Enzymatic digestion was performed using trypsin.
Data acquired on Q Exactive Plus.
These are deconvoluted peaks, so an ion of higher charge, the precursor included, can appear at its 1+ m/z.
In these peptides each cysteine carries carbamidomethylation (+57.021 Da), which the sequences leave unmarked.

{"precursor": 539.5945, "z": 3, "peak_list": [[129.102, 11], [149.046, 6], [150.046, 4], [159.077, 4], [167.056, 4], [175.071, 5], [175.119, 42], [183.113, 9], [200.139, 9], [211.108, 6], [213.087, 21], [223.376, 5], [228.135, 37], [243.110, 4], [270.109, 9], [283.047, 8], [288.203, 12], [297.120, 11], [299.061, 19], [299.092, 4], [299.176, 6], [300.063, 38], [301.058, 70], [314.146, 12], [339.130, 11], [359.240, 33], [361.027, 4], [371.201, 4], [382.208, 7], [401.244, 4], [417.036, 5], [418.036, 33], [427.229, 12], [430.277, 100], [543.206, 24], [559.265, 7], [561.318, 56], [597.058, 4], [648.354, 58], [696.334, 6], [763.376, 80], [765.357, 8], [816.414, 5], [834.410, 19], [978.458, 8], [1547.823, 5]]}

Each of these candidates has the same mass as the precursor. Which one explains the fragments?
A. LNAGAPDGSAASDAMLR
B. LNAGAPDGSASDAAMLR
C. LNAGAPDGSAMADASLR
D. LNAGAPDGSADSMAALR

It is D, LNAGAPDGSADSMAALR.

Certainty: very high
Annotated peaks: 159.077 -> int. SA, 175.119 -> y1, 200.139 -> a2, 211.108 -> b2-NH3, 213.087 -> int. PD, 228.135 -> b2, 243.110 -> int. NAG, 270.109 -> int. PDG, 288.203 -> y2, 299.176 -> b3, 314.146 -> int. NAGA, 359.240 -> y3, 427.229 -> b5, 430.277 -> y4, 543.206 -> int. PDGSAD, 561.318 -> y5, 648.354 -> y6, 696.334 -> b8, 763.376 -> y7, 765.357 -> b9-H2O, 834.410 -> y8, 978.458 -> y10